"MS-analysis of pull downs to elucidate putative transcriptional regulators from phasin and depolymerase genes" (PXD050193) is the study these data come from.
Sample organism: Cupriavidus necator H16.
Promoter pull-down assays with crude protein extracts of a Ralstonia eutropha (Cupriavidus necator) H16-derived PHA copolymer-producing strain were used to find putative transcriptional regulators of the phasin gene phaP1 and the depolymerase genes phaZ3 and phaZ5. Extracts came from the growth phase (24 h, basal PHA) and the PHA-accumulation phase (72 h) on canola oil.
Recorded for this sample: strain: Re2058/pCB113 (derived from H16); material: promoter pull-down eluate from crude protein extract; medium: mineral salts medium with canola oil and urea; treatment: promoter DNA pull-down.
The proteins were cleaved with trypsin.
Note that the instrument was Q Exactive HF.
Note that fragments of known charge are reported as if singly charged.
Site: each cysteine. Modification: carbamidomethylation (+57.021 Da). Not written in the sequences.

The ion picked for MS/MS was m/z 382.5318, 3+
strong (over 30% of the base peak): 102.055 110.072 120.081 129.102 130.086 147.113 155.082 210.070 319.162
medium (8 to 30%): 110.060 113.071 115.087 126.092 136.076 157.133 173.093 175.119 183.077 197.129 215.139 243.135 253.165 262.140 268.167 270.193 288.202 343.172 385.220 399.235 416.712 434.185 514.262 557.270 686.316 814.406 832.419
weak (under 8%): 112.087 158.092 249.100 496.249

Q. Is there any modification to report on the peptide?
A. Modifications to report: none.

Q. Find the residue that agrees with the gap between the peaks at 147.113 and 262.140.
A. Gap of 115.027 observed, consistent with residue mass 115.027 for aspartate (D).

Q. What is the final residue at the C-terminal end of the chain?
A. K, that is, lysine.

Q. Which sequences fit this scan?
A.
#1 EAIELRDGDK, probability 99%

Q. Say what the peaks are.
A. 129.102 y1-H2O | 130.086 y1-NH3 | 147.113 y1 | 102.055 a1 | 319.162 y3 | 183.077 b2-H2O | 173.093 a2 | 814.406 y7-H2O | 514.262 int. ELRD | 399.235 int. ELR | 416.712 y7++ | 262.140 y2 | 385.220 int. LRD | 434.185 y4 | 832.419 y7 | 112.087 imm(R-NH3)

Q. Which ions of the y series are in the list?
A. y1, y2, y3, y4 and y7.

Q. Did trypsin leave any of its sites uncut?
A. 1 missed, following R6.

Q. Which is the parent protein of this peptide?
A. Enolase (eno, Q0KCE2), residues 47 to 56.